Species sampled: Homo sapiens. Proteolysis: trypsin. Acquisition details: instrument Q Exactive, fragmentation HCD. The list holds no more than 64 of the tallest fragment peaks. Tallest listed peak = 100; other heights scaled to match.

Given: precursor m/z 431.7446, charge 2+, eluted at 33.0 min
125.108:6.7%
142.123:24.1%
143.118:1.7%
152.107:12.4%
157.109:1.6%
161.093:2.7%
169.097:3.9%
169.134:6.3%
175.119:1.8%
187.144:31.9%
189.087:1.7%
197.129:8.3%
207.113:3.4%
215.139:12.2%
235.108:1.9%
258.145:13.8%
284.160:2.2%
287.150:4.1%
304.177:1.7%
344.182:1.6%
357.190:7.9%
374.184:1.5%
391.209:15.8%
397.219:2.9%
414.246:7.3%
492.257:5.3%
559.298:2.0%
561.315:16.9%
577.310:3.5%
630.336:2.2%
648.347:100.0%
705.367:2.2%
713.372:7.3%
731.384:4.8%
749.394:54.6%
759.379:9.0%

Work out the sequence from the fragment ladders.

Precursor (2+) at m/z 431.7446: neutral mass 861.475 Da.

y-ion series, C-terminus onward, starting at 19.018 (water plus a proton):
y2 161.093: +142.075 = perhaps A + A
y3 258.145: +97.052 = P
y4 414.246: +156.101 = R
y5 561.315: +147.069 = F
y6 648.347: +87.032 = S
y7 749.394: +101.047 = T
From the last y ion up to MH+: 113.09 = L/I

That gives LTSFRP(142.075 Da); these steps do not settle the rest. L is written for L/I.

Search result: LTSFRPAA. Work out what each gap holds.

- AA: calculated 142.074, observed 142.075
Whole peptide: calculated 861.471 Da, measured 861.475.

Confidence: confident, 99%
Annotation:
m/z 161.093: y2
m/z 169.097: internal PA
m/z 187.144: a2
m/z 189.087: internal TS
m/z 197.129: b2-H2O
m/z 207.113: internal SF-CO
m/z 215.139: b2
m/z 235.108: internal SF
m/z 258.145: y3
m/z 284.160: b3-H2O
m/z 304.177: internal FR
m/z 391.209: internal SFR
m/z 397.219: y4-NH3
m/z 414.246: y4
m/z 492.257: internal TSFR
m/z 561.315: y5
m/z 630.336: y6-H2O
m/z 648.347: y6
m/z 731.384: y7-H2O
m/z 749.394: y7